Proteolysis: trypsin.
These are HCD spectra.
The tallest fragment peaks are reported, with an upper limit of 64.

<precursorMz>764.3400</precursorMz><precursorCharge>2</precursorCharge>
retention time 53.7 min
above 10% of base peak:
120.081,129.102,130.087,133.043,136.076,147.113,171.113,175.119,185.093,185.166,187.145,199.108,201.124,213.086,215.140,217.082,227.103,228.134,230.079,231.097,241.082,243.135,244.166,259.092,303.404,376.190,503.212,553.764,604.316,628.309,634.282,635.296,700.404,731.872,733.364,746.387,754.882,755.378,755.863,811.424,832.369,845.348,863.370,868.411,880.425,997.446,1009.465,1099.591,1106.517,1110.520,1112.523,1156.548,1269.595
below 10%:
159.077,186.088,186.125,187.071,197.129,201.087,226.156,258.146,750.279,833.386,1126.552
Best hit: EEYPEFEC[+57.0215]SIPK (prob. 99%)
Modified residues: carbamidomethylation on C8 | Elemental formula: C68H98N14O24S | Monoisotopic mass: 1526.6599 Da | Error: +3.6 ppm | Matched intensity: 57% | Backbone bonds with an ion: 8 of 11 | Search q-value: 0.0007 | Neutral mass: 1526.665 Da
Ion assignments: imm. Y at 136.08, y1-H2O at 129.10, b2 at 259.09, y9 at 1106.52, y2 at 244.17, y9++ at 553.76, y1 at 147.11, y7 at 880.43, PE internal at 227.10, imm. F at 120.08, a2 at 231.10, b2-H2O at 241.08, y8 at 1009.47, PEFE internal at 503.21, PE-CO internal at 199.11, SI internal at 201.12, y6 at 733.36, imm. C(cam) at 133.04, y1-NH3 at 130.09, y10++ at 635.30, y10 at 1269.60, y5 at 604.32, PEFEC[+57.0215]S internal at 750.28, y2-H2O at 226.16